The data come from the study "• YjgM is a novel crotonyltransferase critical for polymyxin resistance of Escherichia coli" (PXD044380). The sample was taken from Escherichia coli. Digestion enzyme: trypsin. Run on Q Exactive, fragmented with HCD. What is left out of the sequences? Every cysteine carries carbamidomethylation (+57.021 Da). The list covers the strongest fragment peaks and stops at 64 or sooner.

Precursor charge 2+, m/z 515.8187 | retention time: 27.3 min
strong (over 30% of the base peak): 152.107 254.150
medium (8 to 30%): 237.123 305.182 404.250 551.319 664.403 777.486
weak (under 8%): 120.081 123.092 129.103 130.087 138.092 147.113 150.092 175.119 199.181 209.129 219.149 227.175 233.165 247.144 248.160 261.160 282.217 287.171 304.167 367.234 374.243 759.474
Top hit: GK(+68.03)ILFVGTK
Probability correct: 99%
Modifications: crotonylation on K2
Calculated monoisotopic mass: 1029.6223 Da
Precursor error: +0.6 ppm
Protein: Small ribosomal subunit protein uS2 (rpsB, P0A7V2)
Protein's organism: Escherichia coli
Neutral mass: 1029.623 Da
Peaks accounted for:
| m/z | ion |
|---|---|
| 147.113 | y1 +K |
| 248.160 | y2 +T |
| 305.182 | y3 +G |
| 404.250 | y4 +V |
| 551.319 | y5 +F |
| 664.403 | y6 +L |
| 777.486 | y7 +I |
| 254.150 | b2 +GK(+68.03) |
| 367.234 | b3 +I |
| 129.103 | y1-18 |
| 130.087 | y1-17 |
| 287.171 | y3-18 |
| 759.474 | y7-18 |
| 237.123 | b2-17 |
| 199.181 | internal-IL-28 |
| 219.149 | internal-FV-28 |
| 227.175 | internal-IL |
| 233.165 | internal-LF-28 |
| 247.144 | internal-FV |
| 261.160 | internal-LF |
| 304.167 | internal-FVG |
| 374.243 | internal-ILF |
| 120.081 | imm(F) |